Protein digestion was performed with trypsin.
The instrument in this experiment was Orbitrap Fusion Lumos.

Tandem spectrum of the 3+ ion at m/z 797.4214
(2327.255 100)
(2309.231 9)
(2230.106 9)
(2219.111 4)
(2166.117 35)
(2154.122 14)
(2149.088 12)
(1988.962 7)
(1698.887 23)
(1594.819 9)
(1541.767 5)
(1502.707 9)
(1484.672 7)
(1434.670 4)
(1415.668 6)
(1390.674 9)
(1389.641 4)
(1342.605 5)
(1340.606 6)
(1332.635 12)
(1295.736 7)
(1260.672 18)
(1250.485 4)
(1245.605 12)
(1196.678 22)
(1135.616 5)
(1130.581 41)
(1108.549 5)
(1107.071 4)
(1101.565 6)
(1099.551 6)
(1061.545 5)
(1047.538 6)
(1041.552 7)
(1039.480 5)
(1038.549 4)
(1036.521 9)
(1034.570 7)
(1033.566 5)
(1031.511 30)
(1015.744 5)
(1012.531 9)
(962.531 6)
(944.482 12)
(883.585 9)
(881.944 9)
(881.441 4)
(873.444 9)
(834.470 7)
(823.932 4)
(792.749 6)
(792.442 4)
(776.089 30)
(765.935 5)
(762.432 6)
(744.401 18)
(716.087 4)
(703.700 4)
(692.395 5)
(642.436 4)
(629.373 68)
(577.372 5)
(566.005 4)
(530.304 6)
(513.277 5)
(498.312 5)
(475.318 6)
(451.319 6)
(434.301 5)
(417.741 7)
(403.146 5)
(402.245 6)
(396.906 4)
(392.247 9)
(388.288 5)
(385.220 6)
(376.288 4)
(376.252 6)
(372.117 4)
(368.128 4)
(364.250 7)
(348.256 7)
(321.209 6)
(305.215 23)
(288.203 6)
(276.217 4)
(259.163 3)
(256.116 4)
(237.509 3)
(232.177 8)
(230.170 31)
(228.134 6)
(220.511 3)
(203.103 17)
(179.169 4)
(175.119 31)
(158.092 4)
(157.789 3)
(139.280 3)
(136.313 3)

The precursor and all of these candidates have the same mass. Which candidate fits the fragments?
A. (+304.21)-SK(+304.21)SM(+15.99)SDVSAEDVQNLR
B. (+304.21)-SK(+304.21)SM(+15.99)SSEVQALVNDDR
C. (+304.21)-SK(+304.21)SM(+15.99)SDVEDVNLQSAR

A
Matched fragment ions of the b and y series: 16 for A, 4 for B and 7 for C.

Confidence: 0.99
Peaks accounted for:
158.092	y1-NH3
175.119	y1
288.203	y2
305.215	cleaved tag
364.250	a1
385.220	y3-NH3
392.247	b1
402.245	y3
403.146	internal-SAED
513.277	y4-NH3
530.304	y4
629.373	y5
744.401	y6
776.089	precursor-CH4SO^3
823.932	b10^2
873.444	y7
881.441	b11^2
881.944	b11^2 isotope
883.585	a3
944.482	y8
1031.511	y9
1130.581	y10
1196.678	b6-CH4SO
1245.605	y11
1260.672	b6
1295.736	b7-CH4SO
1332.635	y12
1415.668	y13-CH4SO
1502.707	y14-CH4SO